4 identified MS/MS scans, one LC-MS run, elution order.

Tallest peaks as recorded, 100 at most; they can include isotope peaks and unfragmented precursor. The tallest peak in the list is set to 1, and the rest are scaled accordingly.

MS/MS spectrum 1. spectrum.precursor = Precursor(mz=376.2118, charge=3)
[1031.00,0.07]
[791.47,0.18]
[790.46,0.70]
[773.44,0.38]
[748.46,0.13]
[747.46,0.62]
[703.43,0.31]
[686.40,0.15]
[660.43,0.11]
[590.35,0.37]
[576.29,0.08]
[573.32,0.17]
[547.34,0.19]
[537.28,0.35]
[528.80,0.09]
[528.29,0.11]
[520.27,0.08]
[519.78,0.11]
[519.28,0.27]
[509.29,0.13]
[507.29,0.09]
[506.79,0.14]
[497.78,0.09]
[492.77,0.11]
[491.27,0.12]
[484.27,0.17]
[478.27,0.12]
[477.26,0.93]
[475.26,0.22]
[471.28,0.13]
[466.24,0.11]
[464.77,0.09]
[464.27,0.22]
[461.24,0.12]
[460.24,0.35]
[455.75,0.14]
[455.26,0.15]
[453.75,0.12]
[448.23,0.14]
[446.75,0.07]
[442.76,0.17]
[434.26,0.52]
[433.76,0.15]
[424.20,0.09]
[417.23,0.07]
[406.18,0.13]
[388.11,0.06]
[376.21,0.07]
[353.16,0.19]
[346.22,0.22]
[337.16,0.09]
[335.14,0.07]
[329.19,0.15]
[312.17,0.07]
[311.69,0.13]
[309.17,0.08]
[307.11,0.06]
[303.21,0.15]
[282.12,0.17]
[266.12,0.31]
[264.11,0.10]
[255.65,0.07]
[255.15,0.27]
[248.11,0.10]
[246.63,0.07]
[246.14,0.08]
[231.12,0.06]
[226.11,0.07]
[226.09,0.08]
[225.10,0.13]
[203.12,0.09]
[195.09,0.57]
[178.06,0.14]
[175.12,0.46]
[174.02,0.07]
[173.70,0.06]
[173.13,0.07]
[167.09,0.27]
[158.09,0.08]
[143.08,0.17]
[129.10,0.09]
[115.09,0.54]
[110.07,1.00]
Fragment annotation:
imm H	110.07
a2	115.09
b2	143.08
y1-17	158.09
int. GH-28	167.09
y1	175.12
int. GH	195.09
int. HS	225.10
int. GHS-18	264.11
int. AGH	266.12
int. GHS	282.12
a4	309.17
y2-17	329.19
b4	337.16
y2	346.22
int. AGHS	353.16
prec^3	376.21
b5-18	406.18
b5	424.20
y7-18^2	455.26
y7-17^2	455.75
y3-17	460.24
y3-17 M+1	461.24
y7^2	464.27
y7^2 M+1	464.77
y3	477.26
y3 M+1	478.27
y8-17^2	484.27
y8^2	492.77
a6	509.29
b6-18	519.28
y9^2	528.29
b6	537.28
y4-17	573.32
y4	590.35
y5-17	686.40
y5	703.43
y6-17	773.44
y6	790.46
y6 M+1	791.47
Putative IDs:
  AAGHSLIMK(+43.01)R, probability 90%
Mass error: +5.2 ppm | Observed mass: 1125.614 Da | Order taken from the database: none

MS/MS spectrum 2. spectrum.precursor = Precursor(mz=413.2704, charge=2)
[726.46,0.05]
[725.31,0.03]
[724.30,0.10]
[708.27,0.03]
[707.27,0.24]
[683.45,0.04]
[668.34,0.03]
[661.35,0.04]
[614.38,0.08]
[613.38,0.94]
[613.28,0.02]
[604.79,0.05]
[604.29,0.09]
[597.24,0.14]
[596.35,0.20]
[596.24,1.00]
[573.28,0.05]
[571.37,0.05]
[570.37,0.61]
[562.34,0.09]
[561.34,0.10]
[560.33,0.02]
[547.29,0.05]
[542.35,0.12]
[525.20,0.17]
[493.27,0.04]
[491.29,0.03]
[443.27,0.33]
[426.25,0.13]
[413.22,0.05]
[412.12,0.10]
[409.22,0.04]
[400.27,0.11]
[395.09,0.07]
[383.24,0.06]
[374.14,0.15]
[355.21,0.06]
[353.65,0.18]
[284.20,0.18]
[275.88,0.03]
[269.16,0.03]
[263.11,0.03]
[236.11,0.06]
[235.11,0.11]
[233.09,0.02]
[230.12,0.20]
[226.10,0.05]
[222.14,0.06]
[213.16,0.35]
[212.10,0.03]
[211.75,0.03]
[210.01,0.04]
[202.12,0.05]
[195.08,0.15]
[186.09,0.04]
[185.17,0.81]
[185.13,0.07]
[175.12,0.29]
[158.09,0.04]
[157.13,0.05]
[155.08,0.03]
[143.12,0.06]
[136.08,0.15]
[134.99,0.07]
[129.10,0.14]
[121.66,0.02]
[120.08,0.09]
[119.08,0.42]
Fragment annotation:
y1-17	158.09
y1	175.12
a2	185.17
b2	213.16
b3	284.20
y3-17	426.25
y3	443.27
y4	542.35
y5-17	596.35
y5	613.38
y5 M+1	614.38
y6	726.46
Putative IDs:
  VIAVPK(+43.01)R, probability 90%
Mass error: +3.7 ppm | Observed mass: 824.526 Da | Order taken from the database: P5-K6

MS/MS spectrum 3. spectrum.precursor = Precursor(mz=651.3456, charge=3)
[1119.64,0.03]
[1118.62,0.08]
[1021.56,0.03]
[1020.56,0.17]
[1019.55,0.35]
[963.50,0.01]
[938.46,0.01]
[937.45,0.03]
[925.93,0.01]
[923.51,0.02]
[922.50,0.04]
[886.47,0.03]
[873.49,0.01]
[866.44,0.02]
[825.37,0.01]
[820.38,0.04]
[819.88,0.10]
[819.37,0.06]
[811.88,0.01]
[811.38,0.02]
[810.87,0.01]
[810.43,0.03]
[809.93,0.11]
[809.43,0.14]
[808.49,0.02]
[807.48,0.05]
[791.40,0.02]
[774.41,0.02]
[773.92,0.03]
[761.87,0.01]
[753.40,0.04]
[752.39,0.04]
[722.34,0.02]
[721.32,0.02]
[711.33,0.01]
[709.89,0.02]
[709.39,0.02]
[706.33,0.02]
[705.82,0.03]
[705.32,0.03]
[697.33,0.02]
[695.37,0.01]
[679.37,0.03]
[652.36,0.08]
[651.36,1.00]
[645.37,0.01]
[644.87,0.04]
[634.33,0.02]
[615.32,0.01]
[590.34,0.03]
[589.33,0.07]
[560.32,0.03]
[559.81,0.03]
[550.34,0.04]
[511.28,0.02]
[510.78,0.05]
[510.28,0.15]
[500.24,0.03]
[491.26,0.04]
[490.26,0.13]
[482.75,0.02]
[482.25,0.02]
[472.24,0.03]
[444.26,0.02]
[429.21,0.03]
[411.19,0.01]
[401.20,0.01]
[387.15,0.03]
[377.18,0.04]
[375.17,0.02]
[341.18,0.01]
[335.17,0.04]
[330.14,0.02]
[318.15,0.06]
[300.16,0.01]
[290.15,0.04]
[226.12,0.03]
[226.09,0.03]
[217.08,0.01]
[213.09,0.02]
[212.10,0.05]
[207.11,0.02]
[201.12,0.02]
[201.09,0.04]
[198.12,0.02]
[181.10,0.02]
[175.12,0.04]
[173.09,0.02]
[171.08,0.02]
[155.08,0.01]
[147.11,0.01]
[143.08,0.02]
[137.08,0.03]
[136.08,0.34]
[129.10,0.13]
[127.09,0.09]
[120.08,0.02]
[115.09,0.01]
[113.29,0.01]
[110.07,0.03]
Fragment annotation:
imm Y	136.08
imm Y M+1	137.08
int. AE-28	173.09
y1	175.12
int. AE	201.09
int. PD	213.09
int. EGI	300.16
b2-17	318.15
b2	335.17
int. PDK	341.18
int. AEEG	387.15
y8^2	510.28
y8^2 M+1	510.78
y8^2 M+2	511.28
y4	550.34
y9^2	559.81
y11^2	644.87
y11^2 M+1	645.37
y5	679.37
y12^2	709.39
b6	721.32
y13^2	773.92
y6	807.48
y6 M+1	808.49
y14^2	809.43
y14^2 M+1	809.93
y15-17^2	886.47
y7	922.50
y8	1019.55
y8 M+1	1020.56
y8 M+2	1021.56
y9	1118.62
Putative IDs:
  YK(+43.01)AEEGIVPDKEYVLR, probability 85%
Mass error: +5.1 ppm | Observed mass: 1951.015 Da | Order taken from the database: Y1-K2, Y13-L15

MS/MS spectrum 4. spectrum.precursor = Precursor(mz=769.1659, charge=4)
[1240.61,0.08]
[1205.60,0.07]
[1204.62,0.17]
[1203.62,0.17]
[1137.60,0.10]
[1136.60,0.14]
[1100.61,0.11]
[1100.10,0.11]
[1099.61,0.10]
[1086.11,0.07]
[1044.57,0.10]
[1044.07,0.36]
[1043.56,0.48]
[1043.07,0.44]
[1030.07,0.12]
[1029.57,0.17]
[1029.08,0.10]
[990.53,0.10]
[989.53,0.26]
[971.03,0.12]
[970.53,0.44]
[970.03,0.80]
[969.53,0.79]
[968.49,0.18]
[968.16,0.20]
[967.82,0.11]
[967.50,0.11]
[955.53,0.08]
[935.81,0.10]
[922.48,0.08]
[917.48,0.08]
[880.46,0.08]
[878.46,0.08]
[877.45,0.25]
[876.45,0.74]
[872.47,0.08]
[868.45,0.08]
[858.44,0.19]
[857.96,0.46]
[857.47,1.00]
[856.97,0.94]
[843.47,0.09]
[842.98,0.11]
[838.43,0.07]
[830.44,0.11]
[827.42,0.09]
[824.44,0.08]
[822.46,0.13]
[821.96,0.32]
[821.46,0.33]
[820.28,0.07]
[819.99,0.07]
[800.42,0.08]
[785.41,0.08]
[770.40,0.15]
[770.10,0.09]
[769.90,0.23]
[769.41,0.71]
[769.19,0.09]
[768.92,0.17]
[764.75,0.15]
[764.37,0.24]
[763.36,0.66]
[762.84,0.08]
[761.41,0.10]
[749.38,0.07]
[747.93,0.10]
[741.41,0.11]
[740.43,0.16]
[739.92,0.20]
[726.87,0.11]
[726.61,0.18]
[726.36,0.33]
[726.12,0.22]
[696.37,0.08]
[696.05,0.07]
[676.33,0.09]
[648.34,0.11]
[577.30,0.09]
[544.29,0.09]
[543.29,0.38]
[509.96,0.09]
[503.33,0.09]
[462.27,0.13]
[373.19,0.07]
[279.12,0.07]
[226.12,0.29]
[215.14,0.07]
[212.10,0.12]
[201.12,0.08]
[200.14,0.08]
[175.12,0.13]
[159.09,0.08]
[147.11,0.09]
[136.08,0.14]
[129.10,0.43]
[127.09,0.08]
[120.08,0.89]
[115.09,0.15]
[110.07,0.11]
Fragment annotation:
imm F	120.08
imm Y	136.08
y1	175.12
int. SL	201.12
int. PQ	226.12
int. PQF	373.19
y4	462.27
b5	543.29
b5 M+1	544.29
y5	577.30
y6	648.34
b13^2	739.92
y7	763.36
y7 M+1	764.37
b14^2	821.46
b14^2 M+1	821.96
b14^2 M+2	822.46
b15^2	856.97
b15^2 M+1	857.47
y8-18	858.44
b8	868.45
y8	876.45
y8 M+1	877.45
y8 M+2	878.46
b17^2	969.53
b17^2 M+1	970.03
b17^2 M+2	970.53
b17^2 M+3	971.03
y9	989.53
y9 M+1	990.53
b18^2	1043.07
b19^2	1099.61
y10	1136.60
y10 M+1	1137.60
Putative IDs:
  SRIADPVELERIVYAPQFILS(+27.99)ADSLSR, probability 85%
Mass error: +3.3 ppm | Observed mass: 3072.634 Da | Order taken from the database: S1-D5, P6-E8, L9-V13, P16-Q17, S24-S26

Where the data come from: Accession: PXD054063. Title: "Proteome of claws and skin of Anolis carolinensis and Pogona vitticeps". Species in the dataset: Anolis carolinensis and Pogona vitticeps. Recorded for this sample: material: back skin. Proteolytic enzyme: trypsin. Mass spectrometer Orbitrap Exploris 480, fragmentation HCD.